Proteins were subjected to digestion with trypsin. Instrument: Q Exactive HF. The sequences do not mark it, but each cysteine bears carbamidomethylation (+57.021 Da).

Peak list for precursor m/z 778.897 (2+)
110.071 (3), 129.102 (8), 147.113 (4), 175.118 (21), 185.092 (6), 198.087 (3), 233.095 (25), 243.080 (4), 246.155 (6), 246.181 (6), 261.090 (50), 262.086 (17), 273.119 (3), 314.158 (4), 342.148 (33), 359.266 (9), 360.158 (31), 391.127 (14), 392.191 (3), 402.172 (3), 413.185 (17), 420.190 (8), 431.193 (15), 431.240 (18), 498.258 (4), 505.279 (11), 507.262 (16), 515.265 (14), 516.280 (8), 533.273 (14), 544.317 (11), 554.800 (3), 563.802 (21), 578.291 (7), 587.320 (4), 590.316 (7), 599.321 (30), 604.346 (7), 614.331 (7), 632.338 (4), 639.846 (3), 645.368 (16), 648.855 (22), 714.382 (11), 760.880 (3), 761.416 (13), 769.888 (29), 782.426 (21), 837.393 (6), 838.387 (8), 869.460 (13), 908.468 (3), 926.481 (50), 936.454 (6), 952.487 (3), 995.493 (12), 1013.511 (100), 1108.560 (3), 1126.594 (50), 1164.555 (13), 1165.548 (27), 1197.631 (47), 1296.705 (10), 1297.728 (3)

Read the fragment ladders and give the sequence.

The precursor is at m/z 778.897, its charge is 2+, and its neutral mass is 1555.779 Da.

The y-ion series, read from the C-terminus, with a start of 19.018 (water plus a proton):
y1 175.118: +156.100 = R
y2 246.155: +71.037 = A
y4 431.240: +185.085 = a gap, perhaps A + N, or G + Q
y5 544.317: +113.077 = L/I
y6 645.368: +101.051 = T
y7 782.426: +137.058 = H
y8 869.460: +87.034 = S
y9 926.481: +57.021 = G
y10 1013.511: +87.030 = S
y11 1126.594: +113.083 = L/I
y12 1197.631: +71.037 = A
y13 1296.705: +99.074 = V
Gap between the last y ion and the whole peptide (MH+): 260.08 = a gap, perhaps E + M

Here is the b series, read from the N-terminus and starting from a proton (1.007):
b2 261.090: +260.083 = a gap, perhaps E + M
b3 360.158: +99.068 = V
b4 431.193: +71.035 = A

Result: {260.083}VALSGSHTL{185.085}AR, incomplete where a mass is shown. L = Leu or Ile.

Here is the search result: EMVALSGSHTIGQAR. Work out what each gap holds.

260.083: EM, 260.083 by calculation
185.085: GQ, 185.080 by calculation
The peptide's calculated mass is 1555.778 Da.

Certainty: 99%
Annotation:
mz,ion
175.118,y1
246.155,y2
431.240,y4
544.317,y5
645.368,y6
782.426,y7
869.460,y8
926.481,y9
1013.511,y10
507.262,y10(2+)
1126.594,y11
563.802,y11(2+)
1197.631,y12
599.321,y12(2+)
1296.705,y13
648.855,y13(2+)
714.382,y14(2+)
261.090,b2
360.158,b3
431.193,b4
908.468,y9-H2O
995.493,y10-H2O
498.258,y10-H2O(2+)
554.800,y11-H2O(2+)
590.316,y12-H2O(2+)
639.846,y13-H2O(2+)
243.080,b2-H2O
342.148,b3-H2O
413.185,b4-H2O
233.095,a2
769.888,precursor-H2O(2+)
110.071,imm(H)